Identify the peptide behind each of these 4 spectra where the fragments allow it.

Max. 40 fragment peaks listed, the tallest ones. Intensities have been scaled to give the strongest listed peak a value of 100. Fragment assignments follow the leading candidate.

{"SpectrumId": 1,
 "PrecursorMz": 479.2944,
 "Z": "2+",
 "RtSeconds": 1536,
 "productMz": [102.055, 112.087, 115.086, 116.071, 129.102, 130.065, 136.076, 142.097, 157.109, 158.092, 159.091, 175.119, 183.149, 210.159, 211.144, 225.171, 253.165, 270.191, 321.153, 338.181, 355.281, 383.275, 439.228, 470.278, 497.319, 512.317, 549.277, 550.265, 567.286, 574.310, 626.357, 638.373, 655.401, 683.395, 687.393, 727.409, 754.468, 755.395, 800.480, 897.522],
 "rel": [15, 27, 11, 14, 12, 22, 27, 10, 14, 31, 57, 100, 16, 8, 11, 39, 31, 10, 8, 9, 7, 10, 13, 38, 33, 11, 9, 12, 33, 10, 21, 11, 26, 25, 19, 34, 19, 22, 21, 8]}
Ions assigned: 175.119 [y1]; 574.310 [y4]; 687.393 [y5]; 800.480 [y6]; 270.191 [b2]; 383.275 [b3]; 497.319 [b4]; 626.357 [b5]; 157.109 [y1-18]; 158.092 [y1-17]; 253.165 [b2-17]; 355.281 [a3]; 470.278 [precursor-17^2]; 102.055 [imm E]; 112.087 [imm R-17]
ID: RLLNERR via the M+1 peak
Reliability: 50%
Next best: RIINERR via the M+1 peak, probability 50%

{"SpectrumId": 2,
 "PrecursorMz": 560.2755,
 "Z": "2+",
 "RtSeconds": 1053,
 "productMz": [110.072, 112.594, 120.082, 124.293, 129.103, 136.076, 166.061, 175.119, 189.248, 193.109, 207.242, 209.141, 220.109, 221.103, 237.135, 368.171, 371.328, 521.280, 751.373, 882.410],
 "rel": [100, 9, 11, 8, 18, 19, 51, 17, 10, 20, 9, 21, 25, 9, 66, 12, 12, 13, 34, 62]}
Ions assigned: 175.119 [y1]; 521.280 [y4]; 751.373 [y6]; 882.410 [y7]; 237.135 [b2]; 368.171 [b3]; 209.141 [a2]; 110.072 [imm H]; 120.082 [imm F]
ID: VHMTEAQFR via the M+1 peak
Reliability: 99%
PTMs: none
Intensity explained: 64%
Bonds covered: 4 of 8

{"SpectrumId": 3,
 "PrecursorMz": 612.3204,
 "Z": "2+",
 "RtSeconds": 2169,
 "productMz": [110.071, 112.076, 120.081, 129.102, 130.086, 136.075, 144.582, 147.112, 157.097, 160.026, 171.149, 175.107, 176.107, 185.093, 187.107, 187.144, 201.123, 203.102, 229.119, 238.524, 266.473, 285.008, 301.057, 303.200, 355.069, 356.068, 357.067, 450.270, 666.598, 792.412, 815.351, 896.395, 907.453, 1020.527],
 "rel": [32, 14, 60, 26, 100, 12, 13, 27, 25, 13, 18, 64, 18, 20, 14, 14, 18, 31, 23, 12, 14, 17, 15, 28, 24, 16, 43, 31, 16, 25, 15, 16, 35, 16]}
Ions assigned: 147.112 [y1]; 303.200 [y3]; 450.270 [y4]; 792.412 [y7]; 907.453 [y8]; 1020.527 [y9]; 203.102 [b2]; 129.102 [y1-18]; 130.086 [y1-17]; 185.093 [b2-18]; 175.107 [a2]; 157.097 [int. GV]; 201.123 [int. ID-28]; 229.119 [int. ID]; 120.081 [imm F]
ID: TTIDLNDFGVK via the M+1 peak
Reliability: 99%
PTMs: none
Intensity explained: 61%
Bonds covered: 6 of 10

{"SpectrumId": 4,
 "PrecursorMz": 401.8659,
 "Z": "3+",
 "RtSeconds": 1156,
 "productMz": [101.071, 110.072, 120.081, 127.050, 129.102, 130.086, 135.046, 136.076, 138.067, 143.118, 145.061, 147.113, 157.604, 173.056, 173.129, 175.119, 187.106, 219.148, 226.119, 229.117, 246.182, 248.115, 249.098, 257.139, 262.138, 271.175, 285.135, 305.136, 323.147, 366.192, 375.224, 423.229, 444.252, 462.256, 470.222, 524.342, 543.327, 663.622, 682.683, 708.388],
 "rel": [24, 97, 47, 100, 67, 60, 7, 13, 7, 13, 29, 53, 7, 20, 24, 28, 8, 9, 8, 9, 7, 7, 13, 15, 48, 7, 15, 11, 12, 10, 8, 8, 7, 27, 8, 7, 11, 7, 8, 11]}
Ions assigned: 147.113 [y1]; 262.138 [y2]; 375.224 [y3]; 462.256 [y4]; 708.388 [y6]; 423.229 [y7^2]; 173.056 [b2]; 129.102 [y1-18]; 130.086 [y1-17]; 145.061 [a2]; 187.106 [int. VS]; 229.117 [int. LD]; 257.139 [int. HF-28]; 285.135 [int. HF]; 323.147 [int. GQH]; 101.071 [imm Q]; 110.072 [imm H]; 120.081 [imm F]
ID: GDGQHFVSLDK via the M+1 peak
Reliability: 99%
PTMs: none
Intensity explained: 64%
Bonds covered: 7 of 10

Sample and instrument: Flag-tagged p27 was expressed in HEK293T cells and immunoprecipitated with anti-Flag antibody to identify p27 post-translational modification sites by mass spectrometry. An IgG immunoprecipitation serves as control. Enzyme: trypsin. The measurements used Q Exactive HF as the mass spectrometer and HCD for fragmentation.